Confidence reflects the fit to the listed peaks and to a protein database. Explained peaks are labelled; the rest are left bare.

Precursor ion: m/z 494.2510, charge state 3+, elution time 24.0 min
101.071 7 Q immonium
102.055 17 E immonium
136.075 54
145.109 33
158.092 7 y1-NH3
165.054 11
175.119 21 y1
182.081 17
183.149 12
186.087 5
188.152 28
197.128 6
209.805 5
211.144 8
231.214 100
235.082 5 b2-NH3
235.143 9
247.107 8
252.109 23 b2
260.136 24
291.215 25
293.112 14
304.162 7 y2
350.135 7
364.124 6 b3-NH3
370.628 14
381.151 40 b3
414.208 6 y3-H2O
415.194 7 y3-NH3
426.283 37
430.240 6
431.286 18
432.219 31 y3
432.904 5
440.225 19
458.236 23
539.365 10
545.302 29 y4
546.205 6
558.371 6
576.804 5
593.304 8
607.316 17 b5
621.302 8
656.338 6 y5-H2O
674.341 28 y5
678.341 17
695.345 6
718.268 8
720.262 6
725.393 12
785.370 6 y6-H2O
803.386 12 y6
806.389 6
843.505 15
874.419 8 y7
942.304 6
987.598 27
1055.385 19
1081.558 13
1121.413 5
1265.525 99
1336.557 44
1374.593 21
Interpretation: NHEILAEEIQER [99%]
PTMs: none; Molecular formula: C62H101N19O23; Theoretical neutral mass: 1479.7318 Da; Precursor error: -0.4 ppm; Cleavages seen: 9 of 11; Stretches of unproven order: N1-H2

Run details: The study covers Triticum aestivum and Triticum turgidum subsp. durum. Amylase/trypsin inhibitors (ATIs) were silenced in common wheat (Bobwhite, by RNAi) and durum wheat (Svevo, by CRISPR-Cas9 editing), and controls and silenced lines were compared by several LC-MS/MS quantitation approaches. In this iTRAQ dataset each durum or common wheat repetition combined the control cultivar (two channels) and one silenced line (two channels) in a 4-plex, fractionated into 12 high-pH fractions. Conditions of this sample: material: wholemeal flour (grain); extract: total extractable protein (50% 1-propanol, Tris-HCl, DTT), tryptic peptides; itraq mix: control cultivar (114, 116) and ATI-silenced line (115, 117). Proteins were digested with trypsin. The mass spectrometer used for acquisition was Q Exactive HF.